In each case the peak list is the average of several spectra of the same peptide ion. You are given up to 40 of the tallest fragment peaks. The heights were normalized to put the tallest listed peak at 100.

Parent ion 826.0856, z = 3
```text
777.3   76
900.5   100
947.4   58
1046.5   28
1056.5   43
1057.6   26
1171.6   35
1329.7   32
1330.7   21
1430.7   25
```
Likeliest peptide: PSM[Oxidation]NM[Oxidation]AIIGVTGTDGVTTTTHLVK
P(correct): 90%
Other possibilities: none found
Bonds covered: 7 of 23
Taxon: Zea mays
Labelled peaks: y8 (900.5), y10 (1056.5), y11 (1171.6), y13 (1329.7), y14 (1430.7), b7 (777.3), b9 (947.4), b10 (1046.5), y10 iso1 (1057.6), y13 iso1 (1330.7)

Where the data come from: Sample: Zea mays. Fragmented using HCD. Fragment m/z values are accurate only to about 0.5.